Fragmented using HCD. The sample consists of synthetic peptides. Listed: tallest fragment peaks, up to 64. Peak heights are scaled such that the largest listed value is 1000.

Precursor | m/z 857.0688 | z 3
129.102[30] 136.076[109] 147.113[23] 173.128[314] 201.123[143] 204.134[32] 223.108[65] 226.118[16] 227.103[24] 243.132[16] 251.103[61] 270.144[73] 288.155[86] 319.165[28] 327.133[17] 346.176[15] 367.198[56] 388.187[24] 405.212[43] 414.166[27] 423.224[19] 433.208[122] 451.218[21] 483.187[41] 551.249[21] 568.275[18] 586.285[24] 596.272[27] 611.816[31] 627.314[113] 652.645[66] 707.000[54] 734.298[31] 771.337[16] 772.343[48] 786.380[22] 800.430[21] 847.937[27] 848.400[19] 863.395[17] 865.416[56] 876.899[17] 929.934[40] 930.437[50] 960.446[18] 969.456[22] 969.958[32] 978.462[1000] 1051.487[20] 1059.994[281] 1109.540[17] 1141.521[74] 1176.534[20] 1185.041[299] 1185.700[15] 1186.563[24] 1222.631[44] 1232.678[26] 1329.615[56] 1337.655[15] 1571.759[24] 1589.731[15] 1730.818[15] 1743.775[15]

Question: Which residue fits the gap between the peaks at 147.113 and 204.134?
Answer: Delta = 57.021; match: glycine (G) (residue mass 57.021).

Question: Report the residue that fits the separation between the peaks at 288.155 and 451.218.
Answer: For a gap of 163.063, the match is tyrosine (Y), with residue mass 163.063.

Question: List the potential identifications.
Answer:
  SISYYPESASFDLRYYPYYGK	0.99

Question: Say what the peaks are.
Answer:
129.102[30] [y1-18] 136.076[109] [imm. Y] 147.113[23] [y1] 173.128[314] [a2] 201.123[143] [b2] 204.134[32] [y2] 223.108[65] [internal SY-28] 226.118[16] [n/a] 227.103[24] [internal PE] 243.132[16] [n/a] 251.103[61] [internal SY] 270.144[73] [b3-18] 288.155[86] [b3] 319.165[28] [n/a] 327.133[17] [internal YY] 346.176[15] [n/a] 367.198[56] [y3] 388.187[24] [n/a] 405.212[43] [n/a] 414.166[27] [internal SYY] 423.224[19] [a4] 433.208[122] [b4-18] 451.218[21] [b4] 483.187[41] [n/a] 551.249[21] [n/a] 568.275[18] [n/a] 586.285[24] [n/a] 596.272[27] [b5-18] 611.816[31] [y9^2+] 627.314[113] [y5] 652.645[66] [n/a] 707.000[54] [n/a] 734.298[31] [n/a] 771.337[16] [n/a] 772.343[48] [n/a] 786.380[22] [y12^2+] 800.430[21] [n/a] 847.937[27] [n/a] 848.400[19] [n/a] 863.395[17] [n/a] 865.416[56] [y14^2+] 876.899[17] [n/a] 929.934[40] [y15^2+] 930.437[50] [y15^2+ M+1] 960.446[18] [n/a] 969.456[22] [y16-18^2+] 969.958[32] [y16-18^2+ M+1] 978.462[1000] [y16^2+] 1051.487[20] [y17-17^2+] 1059.994[281] [y17^2+] 1109.540[17] [y8] 1141.521[74] [y18^2+] 1176.534[20] [y19-17^2+] 1185.041[299] [y19^2+] 1185.700[15] [n/a] 1186.563[24] [n/a] 1222.631[44] [y9] 1232.678[26] [n/a] 1329.615[56] [n/a] 1337.655[15] [y10] 1571.759[24] [y12] 1589.731[15] [n/a] 1730.818[15] [n/a] 1743.775[15] [n/a]

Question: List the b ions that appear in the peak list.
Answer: b2, b3 and b4.